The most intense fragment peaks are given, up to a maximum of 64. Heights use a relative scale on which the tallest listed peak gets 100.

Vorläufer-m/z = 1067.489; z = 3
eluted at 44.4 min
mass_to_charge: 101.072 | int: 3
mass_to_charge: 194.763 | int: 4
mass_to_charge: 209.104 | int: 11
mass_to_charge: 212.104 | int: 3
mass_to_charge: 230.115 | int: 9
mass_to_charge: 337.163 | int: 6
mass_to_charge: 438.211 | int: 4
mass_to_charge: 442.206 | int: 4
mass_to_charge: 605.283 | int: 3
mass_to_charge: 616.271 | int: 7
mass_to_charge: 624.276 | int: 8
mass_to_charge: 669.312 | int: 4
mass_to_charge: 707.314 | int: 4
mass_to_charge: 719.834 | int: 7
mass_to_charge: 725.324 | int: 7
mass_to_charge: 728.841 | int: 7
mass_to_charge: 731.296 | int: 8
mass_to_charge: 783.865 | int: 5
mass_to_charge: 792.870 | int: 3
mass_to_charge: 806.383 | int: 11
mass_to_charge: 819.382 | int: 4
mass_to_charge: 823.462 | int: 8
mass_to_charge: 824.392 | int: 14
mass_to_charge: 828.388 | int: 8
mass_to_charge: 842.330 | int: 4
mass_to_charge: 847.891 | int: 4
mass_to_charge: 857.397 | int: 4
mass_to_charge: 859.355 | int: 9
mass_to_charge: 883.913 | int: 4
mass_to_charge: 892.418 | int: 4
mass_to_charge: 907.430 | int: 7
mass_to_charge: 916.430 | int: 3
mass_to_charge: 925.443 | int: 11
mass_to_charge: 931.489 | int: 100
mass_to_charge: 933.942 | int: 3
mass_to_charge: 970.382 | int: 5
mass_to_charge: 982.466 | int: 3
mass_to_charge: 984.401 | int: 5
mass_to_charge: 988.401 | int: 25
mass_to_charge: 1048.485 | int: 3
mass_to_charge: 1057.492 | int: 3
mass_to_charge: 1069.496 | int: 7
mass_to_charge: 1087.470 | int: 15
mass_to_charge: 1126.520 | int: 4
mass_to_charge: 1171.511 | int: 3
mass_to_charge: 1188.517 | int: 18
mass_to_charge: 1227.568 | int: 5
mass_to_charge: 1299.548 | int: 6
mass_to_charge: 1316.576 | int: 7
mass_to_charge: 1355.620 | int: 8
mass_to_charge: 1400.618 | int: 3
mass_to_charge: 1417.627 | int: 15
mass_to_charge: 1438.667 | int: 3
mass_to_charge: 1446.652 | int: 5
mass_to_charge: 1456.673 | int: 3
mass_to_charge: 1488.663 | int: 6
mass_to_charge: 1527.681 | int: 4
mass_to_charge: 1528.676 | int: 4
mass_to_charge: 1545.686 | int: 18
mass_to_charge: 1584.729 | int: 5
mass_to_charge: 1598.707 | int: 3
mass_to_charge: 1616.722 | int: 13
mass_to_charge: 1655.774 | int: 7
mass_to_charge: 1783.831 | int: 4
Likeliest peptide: AHQTGETVTGSGTQTQAGATQTVEQDSSHQTG
Estimated confidence: almost certain
Modifications: none | Elemental formula: C126H202N42O56 | Calculated monoisotopic mass: 3199.4250 Da | Intensity explained: 73% | Residues the ladder does not order: A1-H2, G5-E6, H29-G32
Ions assigned: {"immonium Q": 101.07, "b_2": 209.10, "int(QT-H2O)": 212.10, "int(QT)": 230.12, "b_3": 337.16, "b_4": 438.21, "y_4": 442.21, "b_13-H2O++": 605.28, "y_6": 616.27, "b_6": 624.28, "b_14-H2O++": 669.31, "b_7-H2O": 707.31, "b_15-H2O++": 719.83, "b_7": 725.32, "b_15++": 728.84, "y_7": 731.30, "b_16-H2O++": 783.87, "b_16++": 792.87, "b_8-H2O": 806.38, "b_17-H2O++": 819.38, "b_8": 824.39, "b_17++": 828.39, "y_8-NH3": 842.33, "b_18-H2O++": 847.89, "y_8": 859.36, "b_19++": 892.42, "b_9-H2O": 907.43, "b_9": 925.44, "b_20-H2O++": 933.94, "y_9-H2O": 970.38, "b_10": 982.47, "y_9": 988.40, "b_22-H2O++": 1048.49, "b_22++": 1057.49, "b_11": 1069.50, "y_10": 1087.47, "b_12": 1126.52, "y_11": 1188.52, "b_13": 1227.57, "y_12-NH3": 1299.55, "y_12": 1316.58, "b_14": 1355.62, "y_13": 1417.63, "b_15-H2O": 1438.67, "b_15": 1456.67, "y_14": 1488.66, "y_15-H2O": 1527.68, "y_15-H2O isotope": 1528.68, "y_15": 1545.69, "b_16": 1584.73, "y_16-H2O": 1598.71, "y_16": 1616.72, "b_17": 1655.77, "b_19": 1783.83}

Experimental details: Organism: Homo sapiens. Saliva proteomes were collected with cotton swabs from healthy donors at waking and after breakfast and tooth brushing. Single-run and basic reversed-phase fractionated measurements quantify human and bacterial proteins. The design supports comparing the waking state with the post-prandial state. Experimental condition: material: saliva; clinical group: healthy. The method of fragmentation was HCD.